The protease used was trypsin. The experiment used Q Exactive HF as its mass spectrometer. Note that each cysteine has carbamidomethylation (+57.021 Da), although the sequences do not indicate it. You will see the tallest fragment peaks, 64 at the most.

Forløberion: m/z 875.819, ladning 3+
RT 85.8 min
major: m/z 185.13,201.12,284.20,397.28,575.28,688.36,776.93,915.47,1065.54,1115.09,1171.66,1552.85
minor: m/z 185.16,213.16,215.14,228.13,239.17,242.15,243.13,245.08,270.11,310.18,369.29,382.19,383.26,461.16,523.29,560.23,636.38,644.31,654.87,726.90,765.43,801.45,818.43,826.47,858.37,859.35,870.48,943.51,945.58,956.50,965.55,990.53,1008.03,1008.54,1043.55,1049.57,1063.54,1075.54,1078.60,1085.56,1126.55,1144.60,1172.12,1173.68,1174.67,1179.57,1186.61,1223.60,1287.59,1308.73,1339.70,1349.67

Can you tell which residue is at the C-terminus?
K, that is, lysine.

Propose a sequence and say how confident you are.
LAVLVDEFSVPFHPEPLVLNVYK
Posterior probability: 99%

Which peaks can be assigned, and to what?
y2 at 310.18, y4 at 523.29, y5 at 636.38, y8 at 945.58, y10 at 1171.66, y11 at 1308.73, y11²⁺ at 654.87, y13 at 1552.85, y13²⁺ at 776.93, y16²⁺ at 943.51, y17²⁺ at 1008.03, y18²⁺ at 1065.54, y19²⁺ at 1115.09, b2 at 185.13, b3 at 284.20, b4 at 397.28, b9-H2O at 956.50, a4 at 369.29, int(VL-CO) at 185.16, int(VL) at 213.16, int(LN) at 228.13, int(DE) at 245.08, int(PFH) at 382.19, int(AVLV) at 383.26